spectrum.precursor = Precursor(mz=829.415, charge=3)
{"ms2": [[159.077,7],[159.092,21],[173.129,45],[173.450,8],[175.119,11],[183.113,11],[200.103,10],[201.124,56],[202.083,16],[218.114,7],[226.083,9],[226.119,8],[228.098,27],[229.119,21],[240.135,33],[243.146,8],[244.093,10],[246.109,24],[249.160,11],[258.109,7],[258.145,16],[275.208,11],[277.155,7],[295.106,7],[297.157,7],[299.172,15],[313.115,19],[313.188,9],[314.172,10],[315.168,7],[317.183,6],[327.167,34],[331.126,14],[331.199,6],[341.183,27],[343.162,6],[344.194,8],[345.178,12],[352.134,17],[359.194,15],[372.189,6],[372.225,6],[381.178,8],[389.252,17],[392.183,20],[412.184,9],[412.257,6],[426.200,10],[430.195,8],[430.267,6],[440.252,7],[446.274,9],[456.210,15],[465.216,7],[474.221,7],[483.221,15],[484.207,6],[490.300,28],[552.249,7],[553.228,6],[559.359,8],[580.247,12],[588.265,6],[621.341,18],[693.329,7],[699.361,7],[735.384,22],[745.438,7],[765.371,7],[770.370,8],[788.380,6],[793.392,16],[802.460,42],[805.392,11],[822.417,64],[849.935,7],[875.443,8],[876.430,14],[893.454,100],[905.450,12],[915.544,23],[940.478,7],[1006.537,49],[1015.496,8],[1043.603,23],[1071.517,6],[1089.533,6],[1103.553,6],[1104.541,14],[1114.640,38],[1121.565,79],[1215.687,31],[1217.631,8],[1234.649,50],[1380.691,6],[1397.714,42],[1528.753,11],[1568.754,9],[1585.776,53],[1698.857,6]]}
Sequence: ISGTVENSIGMYLDIASNMTNKK - 0.99
Modified residues: none
Theoretical neutral mass: 2485.2193 Da
Bonds covered: 17 of 22
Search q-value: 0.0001
Protein's organism: Fusobacterium nucleatum
Measured neutral mass: 2485.223 Da
Assigned peaks: 159.077: GT internal; 173.129: a2; 183.113: b2-H2O; 201.124: b2; 202.083: NS internal; 226.083: EN-H2O internal; 228.098: SGT-H2O internal; 229.119: VE internal; 240.135: b3-H2O; 243.146: NK internal; 244.093: EN internal; 246.109: SGT internal; 249.160: YL-CO internal; 258.145: b3; 275.208: y2; 277.155: YL internal; 297.157: NSI-H2O internal; 313.115: ENS-H2O internal; 315.168: NSI internal; 331.126: ENS internal; 331.199: a4; 341.183: b4-H2O; 343.162: VEN internal; 344.194: TNK internal; 345.178: SGTV internal; 352.134: GMY internal; 359.194: b4; 372.189: NSIG internal; 372.225: y3-NH3; 389.252: y3; 392.183: YLD internal; 430.195: VENS internal; 440.252: b5-H2O; 465.216: IGMY internal; 490.300: y4; 621.341: y5; 699.361: y12²⁺; 735.384: y6; 770.370: b8-H2O; 788.380: b8; 793.392: y14²⁺; 805.392: y7-NH3; 822.417: y7; 849.935: y15²⁺; 875.443: y8-H2O; 876.430: y8-NH3; 893.454: y8; 940.478: b10-H2O; 1006.537: y9; 1071.517: b11-H2O; 1089.533: b11; 1103.553: y10-H2O; 1104.541: y10-NH3; 1121.565: y10; 1217.631: y11-NH3; 1234.649: y11; 1380.691: y12-NH3; 1397.714: y12; 1528.753: y13; 1568.754: y14-NH3; 1585.776: y14; 1698.857: y15

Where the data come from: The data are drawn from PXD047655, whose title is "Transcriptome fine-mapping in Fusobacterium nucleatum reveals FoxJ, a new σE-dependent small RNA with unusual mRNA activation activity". The sample originates from Fusobacterium nucleatum subsp. nucleatum ATCC 23726. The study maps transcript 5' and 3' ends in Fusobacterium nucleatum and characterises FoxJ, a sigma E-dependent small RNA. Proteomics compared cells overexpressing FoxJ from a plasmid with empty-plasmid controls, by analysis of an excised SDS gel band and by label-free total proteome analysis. Conditions of this sample: strain: ATCC 23726; material: cells; genome: NZ_CP028109.1. Protease for the digest: trypsin. Data were collected with HCD fragmentation on Orbitrap Fusion.